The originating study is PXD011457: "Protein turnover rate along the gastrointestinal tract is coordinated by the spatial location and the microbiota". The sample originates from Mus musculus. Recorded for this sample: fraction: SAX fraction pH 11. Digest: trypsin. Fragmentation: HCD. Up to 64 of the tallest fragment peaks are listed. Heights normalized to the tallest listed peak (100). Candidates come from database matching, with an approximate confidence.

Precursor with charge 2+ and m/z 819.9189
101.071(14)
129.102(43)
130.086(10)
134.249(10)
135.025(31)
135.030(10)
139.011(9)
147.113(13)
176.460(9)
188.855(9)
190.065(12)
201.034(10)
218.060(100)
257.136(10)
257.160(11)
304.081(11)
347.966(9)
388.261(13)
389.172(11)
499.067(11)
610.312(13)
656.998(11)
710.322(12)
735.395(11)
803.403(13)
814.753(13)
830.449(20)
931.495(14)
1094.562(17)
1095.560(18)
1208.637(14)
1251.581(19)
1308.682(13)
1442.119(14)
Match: GC(+57.02)LTLYTGRGGDLQK
Probability: 0.99
Molecular formula: C69H115N21O23S
Precursor mass error: +2.3 ppm
Share of listed intensity explained: 55%
Backbone bonds with an ion: 7 of 14
Protein: SOSS complex subunit B1 (Nabp2, Q8R2Y9)
Position in protein: 80-94
Organism: Mus musculus
Precursor neutral mass: 1637.823 Da
Stretches of unproven order: G1-C2, T4-L5, G8-D12, L13-Q14
Peak assignments:
imm(Q) 101.071
y1-H2O 129.102
y1-NH3 130.086
y1 147.113
a2 190.065
b2 218.060
y2-H2O 257.160
y8 830.449
y9 931.495
y10 1094.562
y10 13C 1095.560
b12 1251.581
y12 1308.682